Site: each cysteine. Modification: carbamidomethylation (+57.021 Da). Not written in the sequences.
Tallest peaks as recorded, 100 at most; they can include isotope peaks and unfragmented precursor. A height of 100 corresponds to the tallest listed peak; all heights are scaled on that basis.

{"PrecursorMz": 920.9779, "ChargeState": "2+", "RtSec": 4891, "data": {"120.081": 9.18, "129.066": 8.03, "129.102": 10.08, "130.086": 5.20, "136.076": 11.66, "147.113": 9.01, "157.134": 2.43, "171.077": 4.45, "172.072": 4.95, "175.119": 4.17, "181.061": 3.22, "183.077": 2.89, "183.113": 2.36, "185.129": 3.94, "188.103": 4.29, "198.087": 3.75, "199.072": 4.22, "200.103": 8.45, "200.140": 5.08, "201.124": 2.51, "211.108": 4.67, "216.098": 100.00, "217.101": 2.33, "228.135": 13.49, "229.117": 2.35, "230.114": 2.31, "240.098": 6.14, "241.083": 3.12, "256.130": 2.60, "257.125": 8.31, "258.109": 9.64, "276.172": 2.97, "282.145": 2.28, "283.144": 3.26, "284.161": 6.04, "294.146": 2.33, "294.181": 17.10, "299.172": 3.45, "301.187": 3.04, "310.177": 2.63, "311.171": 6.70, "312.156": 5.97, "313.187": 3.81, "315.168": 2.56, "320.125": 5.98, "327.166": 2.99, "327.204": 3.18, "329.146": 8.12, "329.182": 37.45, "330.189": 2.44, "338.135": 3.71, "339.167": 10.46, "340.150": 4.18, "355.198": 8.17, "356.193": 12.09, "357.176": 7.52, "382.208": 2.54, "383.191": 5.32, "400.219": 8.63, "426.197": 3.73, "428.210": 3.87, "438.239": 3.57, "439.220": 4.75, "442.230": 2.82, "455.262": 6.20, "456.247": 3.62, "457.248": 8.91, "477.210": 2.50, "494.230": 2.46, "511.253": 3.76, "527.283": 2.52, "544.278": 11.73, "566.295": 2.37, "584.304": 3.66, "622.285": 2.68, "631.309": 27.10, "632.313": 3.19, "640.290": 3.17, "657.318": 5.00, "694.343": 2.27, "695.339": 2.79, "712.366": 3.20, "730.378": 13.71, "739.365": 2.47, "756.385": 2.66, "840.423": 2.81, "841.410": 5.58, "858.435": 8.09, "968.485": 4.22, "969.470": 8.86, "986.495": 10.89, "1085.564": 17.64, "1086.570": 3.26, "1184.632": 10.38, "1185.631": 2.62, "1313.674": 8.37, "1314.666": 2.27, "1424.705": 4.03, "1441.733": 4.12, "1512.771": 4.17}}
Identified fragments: y1 +K = 147.113, y2 +F = 294.181, y3 +Y = 457.248, y4 +S = 544.278, y5 +S = 631.309, y6 +V = 730.378, y7 +Q = 858.435, y8 +Q = 986.495, y9 +V = 1085.564, y10 +V = 1184.632, y11 +E = 1313.674, y12 +Q = 1441.733, y13 +A = 1512.771, b2 +TN = 216.098, b3 +L = 329.182, b4 +A = 400.219, b6 +QE = 657.318, b7 +V = 756.385, y1-H2O = 129.102, y1-NH3 = 130.086, y2-H2O = 276.172, y6-H2O = 712.366, y7-H2O = 840.423, y7-NH3 = 841.410, y8-H2O = 968.485, y8-NH3 = 969.470, y10-NH3^2 = 584.304, y12-NH3 = 1424.705, b2-H2O = 198.087, b2-NH3 = 199.072, b3-H2O = 311.171, b3-NH3 = 312.156, b4-H2O = 382.208, b4-NH3 = 383.191, b5-NH3 = 511.253, b6-NH3 = 640.290, b7-NH3 = 739.365, a2 = 188.103, a3 = 301.187, int(LA-CO) = 157.134, int(LA) = 185.129, int(AQ) = 200.103, int(NL-CO) = 200.140, int(EV-CO) = 201.124, int(EV-H2O) = 211.108, int(NL) = 228.135, int(EV) = 229.117, int(QE-CO) = 230.114, int(QE-H2O) = 240.098, int(QQ) = 257.125, int(QE) = 258.109, int(NLA) = 299.172, int(LAQ) = 313.187, int(QVS) = 315.168, int(SSY-H2O) = 320.125, int(VVQ) = 327.204, int(AQE) = 329.146, int(SSY) = 338.135, int(QEV-H2O) = 339.167, int(VQQ) = 356.193, int(QEV) = 357.176, int(LAQE) = 442.230, int(VVQQ) = 455.262, int(QEVV) = 456.247, immonium F = 120.081, immonium Y = 136.076, b2+i = 217.101, b3+i = 330.189, y5+i = 632.313, y9+i = 1086.570, y10+i = 1185.631, y11+i = 1314.666
Best candidate: TNLAQEVVQQVSSYFK
Estimated confidence: 99%
Lower-ranked matches: none found
PTMs: none
Molecular formula: C82H129N21O27
Calculated mass: 1839.9367 Da
Intensity explained: 85%
Neutral mass: 1839.941 Da
Residues whose order the peaks leave open: T1-N2

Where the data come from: Biological source: Treponema denticola ATCC 35405. The sample: strain: ATCC 35405. Cleaved with trypsin. Instrument: Q Exactive; fragmentation: HCD.